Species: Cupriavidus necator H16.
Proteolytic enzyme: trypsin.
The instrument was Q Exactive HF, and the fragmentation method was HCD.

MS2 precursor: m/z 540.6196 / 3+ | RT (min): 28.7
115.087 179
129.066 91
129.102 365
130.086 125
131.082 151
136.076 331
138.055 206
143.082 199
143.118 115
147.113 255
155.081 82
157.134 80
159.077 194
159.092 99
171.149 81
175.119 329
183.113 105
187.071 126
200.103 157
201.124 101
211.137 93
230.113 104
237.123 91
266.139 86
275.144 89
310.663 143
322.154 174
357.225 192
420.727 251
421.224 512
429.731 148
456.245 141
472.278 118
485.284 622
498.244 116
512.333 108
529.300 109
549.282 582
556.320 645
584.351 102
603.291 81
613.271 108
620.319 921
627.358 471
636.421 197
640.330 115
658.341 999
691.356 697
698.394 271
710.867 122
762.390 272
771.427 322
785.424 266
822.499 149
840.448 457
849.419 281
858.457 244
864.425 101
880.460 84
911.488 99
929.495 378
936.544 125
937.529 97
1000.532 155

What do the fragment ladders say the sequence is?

Converting the precursor at m/z 540.6196 (3+) to neutral mass gives 1618.837 Da.

Series: y; read from: C-terminus; start: water plus a proton (19.018):
y1 175.119: +156.101 = R
y2 322.154: +147.035 = M(+15.99)
y3 421.224: +99.070 = V
y4 549.282: +128.058 = Q
y5 620.319: +71.037 = A
y6 691.356: +71.037 = A
y7 762.390: +71.034 = A
y8 849.419: +87.029 = S
Step from the last y ion to MH+: 770.43 = a gap, not read here

The b ions, taken from the N-terminus, build up from a proton (1.007):
b? 472.278: +471.271 = a gap, not read here
b? 529.300: +57.022 = G
b? 658.341: +129.041 = E
b? 771.427: +113.086 = L/I
b? 858.457: +87.030 = S
b? 929.495: +71.038 = A
b? 1000.532: +71.037 = A

What the steps support is <gap 471.271>GELSAAAQVM(+15.99)R; they leave the rest open. Each L may be isoleucine.

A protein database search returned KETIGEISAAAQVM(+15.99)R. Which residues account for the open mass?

KETI weighs 471.269, for the gap of 471.271.
Its calculated mass is 1618.835 Da, and the precursor gives 1618.837.

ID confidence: 99%
Interpreted peaks:
658.341  b6
620.319  y5
691.356  y6
556.320  y5-CH4SO
485.284  y4-CH4SO
549.282  y4
421.224  y3
627.358  y6-CH4SO
840.448  b8-H2O
929.495  b9
175.119  y1
771.427  b7
849.419  y8
762.390  y7
698.394  y7-CH4SO
785.424  y8-CH4SO
420.727  b8-H2O^2
858.457  b8
143.082  internal-AA
159.077  internal-SA
357.225  y3-CH4SO
115.087  internal-AA-CO
322.154  y2
200.103  internal-AQ
1000.532  b10
131.082  internal-SA-CO
429.731  b8^2
310.663  y5^2
456.245  b9-H2O^2
187.071  internal-GE
472.278  b4
640.330  b6-H2O
529.300  b5
183.113  internal-IS-H2O
230.113  internal-SAA
201.124  internal-IS
911.488  b9-H2O
275.144  y4^2
603.291  y5-NH3